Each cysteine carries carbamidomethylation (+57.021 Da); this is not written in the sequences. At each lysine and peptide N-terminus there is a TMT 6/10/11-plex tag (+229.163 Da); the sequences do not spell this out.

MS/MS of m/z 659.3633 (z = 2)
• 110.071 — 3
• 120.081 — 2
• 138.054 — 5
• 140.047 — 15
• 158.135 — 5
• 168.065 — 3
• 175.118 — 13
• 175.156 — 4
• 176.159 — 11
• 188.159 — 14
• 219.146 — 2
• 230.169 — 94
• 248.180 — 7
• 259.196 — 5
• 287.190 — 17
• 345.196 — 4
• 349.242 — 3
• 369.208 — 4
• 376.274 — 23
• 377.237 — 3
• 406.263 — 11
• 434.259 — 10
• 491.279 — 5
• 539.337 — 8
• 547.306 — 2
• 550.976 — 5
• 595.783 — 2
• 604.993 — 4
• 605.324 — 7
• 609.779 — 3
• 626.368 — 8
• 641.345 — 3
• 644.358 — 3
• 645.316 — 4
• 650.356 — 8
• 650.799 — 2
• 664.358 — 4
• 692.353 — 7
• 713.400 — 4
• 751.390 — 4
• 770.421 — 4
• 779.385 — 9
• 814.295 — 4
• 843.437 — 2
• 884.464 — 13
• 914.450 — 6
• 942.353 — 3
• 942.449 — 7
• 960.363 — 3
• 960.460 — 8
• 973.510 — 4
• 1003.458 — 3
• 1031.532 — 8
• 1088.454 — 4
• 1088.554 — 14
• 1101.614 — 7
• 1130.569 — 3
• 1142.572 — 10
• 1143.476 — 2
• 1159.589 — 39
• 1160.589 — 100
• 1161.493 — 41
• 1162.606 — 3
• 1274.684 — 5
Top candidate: GFGGGSSYK [confident, 99%]
PTMs: only the fixed ones
Matched intensity: 41%
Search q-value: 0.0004
Protein: Replication protein A subunit (NEMVEDRAFT_v1g171280, A7SJL0)
Protein's organism: Nematostella vectensis
Measured neutral mass: 1316.712 Da
Peaks accounted for: 376.274 = y1, 539.337 = y2, 626.368 = y3, 713.400 = y4, 770.421 = y5, 884.464 = y7, 1031.532 = y8, 287.190 = b1, 434.259 = b2, 491.279 = b3, 605.324 = b5, 692.353 = b6, 779.385 = b7, 942.449 = b8, 259.196 = a1, 406.263 = a2, 664.358 = a6, 751.390 = a7, 914.450 = a8, 650.356 = precursor-H2O^2, 120.081 = immonium F, 230.169 = intact tag

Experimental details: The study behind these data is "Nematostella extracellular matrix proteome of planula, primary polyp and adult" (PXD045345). The sample is from Nematostella vectensis. The sample: material: decellularized mesoglea (extracellular matrix). The protease used was trypsin. Spectra from Q Exactive.